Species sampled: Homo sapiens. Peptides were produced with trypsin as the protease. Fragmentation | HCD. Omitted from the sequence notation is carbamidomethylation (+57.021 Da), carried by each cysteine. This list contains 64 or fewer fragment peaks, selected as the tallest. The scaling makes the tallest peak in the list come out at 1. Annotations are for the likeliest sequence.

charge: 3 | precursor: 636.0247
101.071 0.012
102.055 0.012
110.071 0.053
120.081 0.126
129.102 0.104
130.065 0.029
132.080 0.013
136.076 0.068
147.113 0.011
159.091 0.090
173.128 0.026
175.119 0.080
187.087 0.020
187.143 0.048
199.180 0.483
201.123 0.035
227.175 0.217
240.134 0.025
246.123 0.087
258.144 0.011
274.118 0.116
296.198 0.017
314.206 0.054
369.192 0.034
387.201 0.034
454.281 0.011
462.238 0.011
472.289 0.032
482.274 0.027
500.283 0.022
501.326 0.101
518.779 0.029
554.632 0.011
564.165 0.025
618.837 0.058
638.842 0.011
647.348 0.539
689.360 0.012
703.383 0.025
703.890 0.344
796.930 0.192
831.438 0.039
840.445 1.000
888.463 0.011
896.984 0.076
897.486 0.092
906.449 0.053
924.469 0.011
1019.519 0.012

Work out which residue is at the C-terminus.
It is arginine (R).

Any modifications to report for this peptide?
Nope.

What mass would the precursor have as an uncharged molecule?
The m/z less the proton mass (1.00728), all multiplied by 3, is 1905.052 Da.

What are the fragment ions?
175.119	y1 +R
501.326	y4 +GLR
703.383	y6 +SD
462.238	y8(2+) +GY
518.779	y9(2+) +I
618.837	y11(2+) +SI
647.348	y12(2+) +G
703.890	y13(2+) +L
796.930	y14(2+) +W
840.445	y15(2+) +S
896.984	y16(2+) +L
227.175	b2 +LL
314.206	b3 +S
500.283	b4 +W
906.449	y8-NH3
1019.519	y9-NH3
831.438	y15-H2O(2+)
296.198	b3-H2O
482.274	b4-H2O
199.180	a2
472.289	a4
173.128	internal LS-CO
201.123	internal LS
240.134	internal LGS-H2O
246.123	internal SW-CO
258.144	internal LGS
274.118	internal SW
369.192	internal LSW-H2O
387.201	internal LSW
136.076	Imm-Y
159.091	Imm-W
897.486	y16(2+) 13C

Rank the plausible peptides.
LLSWLGSIIGYSDGLRR, 99%

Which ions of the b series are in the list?
b2, b3 and b4.

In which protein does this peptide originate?
E3 ubiquitin-protein ligase UBR2 (UBR2, Q8IWV8), residues 317 to 333.

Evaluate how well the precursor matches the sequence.
Computed m/z 636.0230, giving +2.6 ppm error.

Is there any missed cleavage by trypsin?
The count is 1, after R16.